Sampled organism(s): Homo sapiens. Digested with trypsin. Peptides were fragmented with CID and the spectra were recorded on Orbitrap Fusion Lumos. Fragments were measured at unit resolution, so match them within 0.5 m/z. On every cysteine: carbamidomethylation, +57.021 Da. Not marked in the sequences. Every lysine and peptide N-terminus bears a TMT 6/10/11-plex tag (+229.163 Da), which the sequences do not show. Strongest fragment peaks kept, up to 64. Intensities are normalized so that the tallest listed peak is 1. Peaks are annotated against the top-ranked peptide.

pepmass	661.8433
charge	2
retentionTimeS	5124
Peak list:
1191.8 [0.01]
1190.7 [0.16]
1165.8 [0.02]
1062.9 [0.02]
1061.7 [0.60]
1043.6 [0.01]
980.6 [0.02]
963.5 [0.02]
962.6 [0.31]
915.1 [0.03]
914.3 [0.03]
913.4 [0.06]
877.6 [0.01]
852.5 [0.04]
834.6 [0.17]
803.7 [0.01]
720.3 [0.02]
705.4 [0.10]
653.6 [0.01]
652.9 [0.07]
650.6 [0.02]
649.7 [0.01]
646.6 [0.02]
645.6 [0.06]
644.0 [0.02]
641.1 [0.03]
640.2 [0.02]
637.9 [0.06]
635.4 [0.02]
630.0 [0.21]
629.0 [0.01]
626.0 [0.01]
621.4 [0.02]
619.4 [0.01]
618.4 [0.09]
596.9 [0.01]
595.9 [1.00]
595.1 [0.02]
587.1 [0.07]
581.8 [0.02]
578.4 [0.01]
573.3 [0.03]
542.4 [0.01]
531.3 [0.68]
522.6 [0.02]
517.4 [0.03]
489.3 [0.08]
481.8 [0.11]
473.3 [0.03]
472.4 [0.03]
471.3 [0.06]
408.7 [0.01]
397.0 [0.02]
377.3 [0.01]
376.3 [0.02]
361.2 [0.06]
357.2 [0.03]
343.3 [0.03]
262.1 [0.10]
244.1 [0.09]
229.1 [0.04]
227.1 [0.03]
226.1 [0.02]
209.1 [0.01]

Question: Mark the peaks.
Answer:
ion	m/z
y2-H2O	244.1
y2	262.1
y3	361.2
y4	489.3
b3 or y5	618.4
parent-H2O++	652.9
y6	705.4
b5	834.6
y7	852.5
b6	962.6
b7	1061.7
b7 isotope	1062.9
b8	1190.7
b8 isotope	1191.8

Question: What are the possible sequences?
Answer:
* LQFSEQVEN (high)

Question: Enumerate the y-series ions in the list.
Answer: y2, y3, y4, y6 and y7.

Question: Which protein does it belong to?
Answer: Protein diaphanous homolog 1 (DIAPH1, O60610), residues 944 to 952.

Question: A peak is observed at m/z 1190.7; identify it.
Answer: m/z 1190.7 = b8; the first 8 residues (LQFSEQVE), charge 1+.